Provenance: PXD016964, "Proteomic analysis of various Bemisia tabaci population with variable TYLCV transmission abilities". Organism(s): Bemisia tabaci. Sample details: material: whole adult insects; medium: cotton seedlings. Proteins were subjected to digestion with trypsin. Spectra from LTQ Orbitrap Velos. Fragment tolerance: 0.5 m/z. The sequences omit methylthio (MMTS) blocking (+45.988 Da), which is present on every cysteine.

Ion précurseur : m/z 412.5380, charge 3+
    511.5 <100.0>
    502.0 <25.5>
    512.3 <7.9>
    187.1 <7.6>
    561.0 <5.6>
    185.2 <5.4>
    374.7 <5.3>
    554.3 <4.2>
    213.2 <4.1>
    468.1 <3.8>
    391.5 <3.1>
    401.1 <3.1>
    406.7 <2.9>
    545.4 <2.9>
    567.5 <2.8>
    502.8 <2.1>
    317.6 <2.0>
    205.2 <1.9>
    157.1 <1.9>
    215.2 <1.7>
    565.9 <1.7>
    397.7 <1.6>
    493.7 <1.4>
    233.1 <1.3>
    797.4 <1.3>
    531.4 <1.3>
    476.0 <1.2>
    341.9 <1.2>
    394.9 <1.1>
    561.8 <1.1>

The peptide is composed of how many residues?
Peptide length = 10 residues.

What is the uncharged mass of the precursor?
The expression (m/z − 1.00728) × 3 evaluates to 1234.592 Da.

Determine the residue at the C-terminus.
Lysine, symbol K.

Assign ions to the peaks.
187.1 = a_2, 391.5 = y_3, 406.7 = parent-18^3, 468.1 = y_7^2, 502.0 = y_8-18^2, 511.5 = y_8^2, 545.4 = b_9^2, 554.3 = y_4, 561.0 = y_9^2, 567.5 = b_5

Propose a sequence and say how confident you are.
DVSHKDYPFK
Confidence: very high

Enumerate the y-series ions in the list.
y3, y4, y7, y8 and y9.